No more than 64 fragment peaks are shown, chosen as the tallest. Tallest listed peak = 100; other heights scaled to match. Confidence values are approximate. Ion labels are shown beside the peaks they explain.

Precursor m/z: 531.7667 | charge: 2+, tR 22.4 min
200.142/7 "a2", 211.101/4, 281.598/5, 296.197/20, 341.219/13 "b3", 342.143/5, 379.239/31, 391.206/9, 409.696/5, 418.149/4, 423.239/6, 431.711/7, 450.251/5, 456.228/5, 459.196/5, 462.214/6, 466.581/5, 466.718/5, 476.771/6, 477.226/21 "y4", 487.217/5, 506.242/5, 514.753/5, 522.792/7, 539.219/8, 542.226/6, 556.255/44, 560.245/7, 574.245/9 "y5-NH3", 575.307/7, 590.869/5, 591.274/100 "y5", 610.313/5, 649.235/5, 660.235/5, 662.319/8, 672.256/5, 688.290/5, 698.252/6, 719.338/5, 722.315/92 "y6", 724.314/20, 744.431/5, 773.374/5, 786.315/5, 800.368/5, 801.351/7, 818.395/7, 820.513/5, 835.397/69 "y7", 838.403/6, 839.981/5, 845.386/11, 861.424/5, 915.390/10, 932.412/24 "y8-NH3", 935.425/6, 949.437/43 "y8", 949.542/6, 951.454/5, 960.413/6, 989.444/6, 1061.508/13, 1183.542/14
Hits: {"LNLMNSNEK": "99%"}
Modifications: none | Theoretical neutral mass: 1061.5175 Da | Precursor mass error: +1.2 ppm | Protein's organism: Flavobacterium johnsoniae

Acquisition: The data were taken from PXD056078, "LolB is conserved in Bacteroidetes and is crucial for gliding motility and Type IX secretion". In terms of species, the sample is from Flavobacterium johnsoniae. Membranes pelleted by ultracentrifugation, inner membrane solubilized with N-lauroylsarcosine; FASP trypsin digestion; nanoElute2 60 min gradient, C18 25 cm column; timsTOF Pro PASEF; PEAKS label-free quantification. The protease used was trypsin. Which instrument? timsTOF Pro.